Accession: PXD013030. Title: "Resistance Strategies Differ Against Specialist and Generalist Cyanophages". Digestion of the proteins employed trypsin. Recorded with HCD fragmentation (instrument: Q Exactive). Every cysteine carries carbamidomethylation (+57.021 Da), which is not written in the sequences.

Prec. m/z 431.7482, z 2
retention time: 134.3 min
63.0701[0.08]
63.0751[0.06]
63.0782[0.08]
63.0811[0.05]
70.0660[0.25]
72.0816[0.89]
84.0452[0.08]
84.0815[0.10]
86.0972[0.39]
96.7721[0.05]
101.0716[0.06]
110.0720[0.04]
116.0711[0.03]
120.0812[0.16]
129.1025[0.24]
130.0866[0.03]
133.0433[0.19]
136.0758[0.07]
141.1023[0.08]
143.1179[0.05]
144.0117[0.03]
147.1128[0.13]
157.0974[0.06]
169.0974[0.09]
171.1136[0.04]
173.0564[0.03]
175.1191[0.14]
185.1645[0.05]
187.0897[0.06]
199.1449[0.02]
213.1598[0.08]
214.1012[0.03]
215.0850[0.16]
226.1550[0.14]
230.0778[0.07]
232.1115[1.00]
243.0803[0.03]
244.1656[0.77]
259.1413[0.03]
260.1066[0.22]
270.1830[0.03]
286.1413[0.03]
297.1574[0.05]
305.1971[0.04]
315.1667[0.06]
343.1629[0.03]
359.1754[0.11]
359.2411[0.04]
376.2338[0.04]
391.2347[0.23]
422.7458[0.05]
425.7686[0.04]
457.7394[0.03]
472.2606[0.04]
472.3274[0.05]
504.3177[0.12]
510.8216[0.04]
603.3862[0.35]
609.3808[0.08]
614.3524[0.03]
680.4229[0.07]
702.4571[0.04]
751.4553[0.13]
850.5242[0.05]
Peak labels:
y1 +K: 147.1128
y2 +P: 244.1656
y3 +F: 391.2347
y4 +L: 504.3177
y5 +V: 603.3862
y6 +V: 702.4571
b2 +CV: 260.1066
b3 +V: 359.1754
b4 +L: 472.2606
y1-18: 129.1025
y1-17: 130.0866
y2-18: 226.1550
a1: 133.0433
a2: 232.1115
p-18^2+: 422.7458
VL-28 internal: 185.1645
VV internal: 199.1449
VL internal: 213.1598
imm. P: 70.0660
imm. V: 72.0816
imm. K-17: 84.0815
imm. L/I: 86.0972
imm. F: 120.0812
ID: CVVLFPK
Assignment confidence: high, 99%
Mods: only the fixed ones
Elemental formula: C41H67N9O9S
Theoretical neutral mass: 861.4782 Da
Precursor mass error: +4.2 ppm
Cleavages seen: 6 of 6
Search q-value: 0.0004
Precursor neutral mass: 861.482 Da